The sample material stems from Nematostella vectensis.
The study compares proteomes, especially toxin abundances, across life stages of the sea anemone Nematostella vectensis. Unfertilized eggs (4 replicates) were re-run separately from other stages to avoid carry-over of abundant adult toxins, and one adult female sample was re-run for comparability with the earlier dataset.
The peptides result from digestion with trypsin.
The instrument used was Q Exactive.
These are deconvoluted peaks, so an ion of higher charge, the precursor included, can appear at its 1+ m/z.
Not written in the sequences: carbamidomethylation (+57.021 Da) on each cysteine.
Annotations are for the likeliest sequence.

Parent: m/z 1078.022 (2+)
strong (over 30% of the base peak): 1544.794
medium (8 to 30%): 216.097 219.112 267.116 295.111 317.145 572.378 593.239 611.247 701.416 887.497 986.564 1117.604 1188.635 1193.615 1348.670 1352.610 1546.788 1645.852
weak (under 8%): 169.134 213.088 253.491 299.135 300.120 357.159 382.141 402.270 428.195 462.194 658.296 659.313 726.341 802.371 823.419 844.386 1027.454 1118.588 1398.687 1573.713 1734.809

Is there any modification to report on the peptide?
Modifications to report: none.

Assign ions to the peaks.
m/z 402.270: y4
m/z 572.378: y6
m/z 701.416: y7
m/z 887.497: y8
m/z 986.564: y9
m/z 1117.604: y10
m/z 1188.635: y11
m/z 1348.670: y12
m/z 1544.794: y14
m/z 1645.852: y15
m/z 823.419: y15^2
m/z 295.111: b2
m/z 382.141: b3
m/z 611.247: b5
m/z 593.239: b5-H2O
m/z 267.116: a2
m/z 216.097: internal SQ
m/z 299.135: internal SQT-H2O
m/z 317.145: internal SQT
m/z 357.159: internal PVC
m/z 428.195: internal PVCA

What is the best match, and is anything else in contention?
YMSQTPVCAMVWEGLGVVK (99%)